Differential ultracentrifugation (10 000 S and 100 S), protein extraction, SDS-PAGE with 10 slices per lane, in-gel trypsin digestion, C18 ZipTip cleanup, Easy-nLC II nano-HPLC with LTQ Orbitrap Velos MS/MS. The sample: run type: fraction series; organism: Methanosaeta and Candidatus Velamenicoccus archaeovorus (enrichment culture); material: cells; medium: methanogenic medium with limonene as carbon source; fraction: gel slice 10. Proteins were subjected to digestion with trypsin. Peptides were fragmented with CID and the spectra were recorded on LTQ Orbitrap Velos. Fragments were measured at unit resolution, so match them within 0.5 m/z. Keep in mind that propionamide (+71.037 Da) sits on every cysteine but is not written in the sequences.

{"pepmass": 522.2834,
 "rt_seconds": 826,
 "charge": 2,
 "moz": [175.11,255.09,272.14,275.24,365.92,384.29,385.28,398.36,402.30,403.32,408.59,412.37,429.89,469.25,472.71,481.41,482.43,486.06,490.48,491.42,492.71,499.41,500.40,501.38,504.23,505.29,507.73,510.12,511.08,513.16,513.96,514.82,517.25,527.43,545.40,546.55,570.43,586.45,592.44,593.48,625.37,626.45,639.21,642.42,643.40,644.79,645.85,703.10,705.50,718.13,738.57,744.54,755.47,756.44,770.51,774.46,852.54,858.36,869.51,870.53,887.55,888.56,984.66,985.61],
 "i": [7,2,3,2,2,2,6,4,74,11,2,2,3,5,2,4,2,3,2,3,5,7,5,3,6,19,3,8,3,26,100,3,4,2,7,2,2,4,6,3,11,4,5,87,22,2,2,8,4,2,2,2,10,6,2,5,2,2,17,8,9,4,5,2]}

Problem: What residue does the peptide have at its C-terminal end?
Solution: Arginine (R)

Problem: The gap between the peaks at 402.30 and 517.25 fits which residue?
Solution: Spacing 114.95 -> aspartate (D), residue mass 115.03.

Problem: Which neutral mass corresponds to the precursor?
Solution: Taking the proton mass 1.00728 off the m/z and then multiplying by 2 gives 1042.552 Da.

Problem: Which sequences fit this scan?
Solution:
  RLQEDINR: 0.99

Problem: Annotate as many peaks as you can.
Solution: 175.11 [y1], 384.29 [y3-H2O], 385.28 [y3-NH3], 398.36 [b3], 402.30 [y3], 403.32 [y3 iso1], 513.16 [p-H2O²⁺], 517.25 [y4], 527.43 [b4], 625.37 [b5-NH3], 626.45 [b5-NH3 iso1], 642.42 [b5], 643.40 [b5 iso1], 755.47 [b6], 774.46 [y6], 852.54 [b7-NH3], 869.51 [b7], 887.55 [y7], 888.56 [y7 iso1]

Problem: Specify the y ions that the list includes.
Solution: y1, y3, y4, y6 and y7.

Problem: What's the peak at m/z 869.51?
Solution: m/z 869.51 is due to b7, that is, the first 7 residues (RLQEDIN), charge 1+.

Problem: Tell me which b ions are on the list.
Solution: b3, b4, b5, b6 and b7.